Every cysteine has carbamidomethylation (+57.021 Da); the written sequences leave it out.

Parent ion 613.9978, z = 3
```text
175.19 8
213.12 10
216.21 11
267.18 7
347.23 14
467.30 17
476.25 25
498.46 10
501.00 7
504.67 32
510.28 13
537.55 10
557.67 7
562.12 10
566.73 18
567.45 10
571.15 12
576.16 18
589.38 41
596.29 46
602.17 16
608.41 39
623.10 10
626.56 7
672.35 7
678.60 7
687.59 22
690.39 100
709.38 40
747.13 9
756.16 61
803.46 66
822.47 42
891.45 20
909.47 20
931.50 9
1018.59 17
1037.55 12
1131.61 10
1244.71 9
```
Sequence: (ac)-STVHEILSKLTLEGDR
ID confidence: 0.99
Mods: acetylation on the N-terminus
Monoisotopic mass: 1838.9738 Da
Matched intensity: 90%
Backbone bonds with an ion: 14 of 15
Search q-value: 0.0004
Protein: Annexin (ANXA2, A0ABM5EYN8)
Species: Pogona vitticeps
Stretches of unproven order: G14-D15
Fragment annotation: 690.39 is y6; 803.46 is y7; 756.16 is y13²⁺; 596.29 is b5; 822.47 is b7; 589.38 is y5; 709.38 is b6; 608.41 is precursor-H2O³⁺; 504.67 is y13³⁺; 476.25 is y4; 687.59 is y12²⁺; 909.47 is b8; 891.45 is b8-H2O; 576.16 is b10²⁺; 566.73 is y10²⁺ or b10-H2O²⁺; 1018.59 is y9; 467.30 is b4; 347.23 is y3; 510.28 is y9²⁺ or b9-H2O²⁺; 571.15 is y15³⁺; 1037.55 is b9; 1131.61 is y10; 623.10 is y11²⁺; 213.12 is b2-H2O; 537.55 is y14³⁺; 1244.71 is y11; 931.50 is y8; 175.19 is y1; 678.60 is y12-H2O²⁺; 626.56 is b11²⁺; 672.35 is y6-H2O; 501.00 is y9-H2O²⁺

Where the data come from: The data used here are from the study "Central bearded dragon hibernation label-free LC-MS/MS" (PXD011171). Organism(s): Pogona vitticeps. The sample was digested using trypsin. The instrument used was Orbitrap Fusion Lumos. Low-resolution MS/MS; allow 0.5 m/z on fragment masses.